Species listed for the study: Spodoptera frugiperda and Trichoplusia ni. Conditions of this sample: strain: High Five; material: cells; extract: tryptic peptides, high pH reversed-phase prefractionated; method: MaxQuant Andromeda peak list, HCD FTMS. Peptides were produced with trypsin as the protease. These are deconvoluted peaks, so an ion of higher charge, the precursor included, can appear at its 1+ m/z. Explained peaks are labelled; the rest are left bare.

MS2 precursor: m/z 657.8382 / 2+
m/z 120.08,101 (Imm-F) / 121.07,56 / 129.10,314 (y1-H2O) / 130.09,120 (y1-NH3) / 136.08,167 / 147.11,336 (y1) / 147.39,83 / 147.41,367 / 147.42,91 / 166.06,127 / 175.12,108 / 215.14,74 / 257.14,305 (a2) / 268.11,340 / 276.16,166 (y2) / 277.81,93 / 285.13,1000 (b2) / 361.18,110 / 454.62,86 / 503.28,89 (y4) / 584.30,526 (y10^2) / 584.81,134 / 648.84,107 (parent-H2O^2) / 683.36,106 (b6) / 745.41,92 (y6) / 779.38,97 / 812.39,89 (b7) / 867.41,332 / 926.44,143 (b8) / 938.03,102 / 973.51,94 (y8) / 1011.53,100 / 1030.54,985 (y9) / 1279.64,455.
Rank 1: FHGDLLENIEK (almost certain)
Calculated monoisotopic mass: 1313.6616 Da
Explained intensity: 61%
Protein match: Dedicator of cytokinesis protein 9 isoform X2 (LOC113501518, A0A7E5WEA8)
Protein positions: 965-975
Neutral mass: 1313.662 Da
Residues the ladder does not order: D4-L5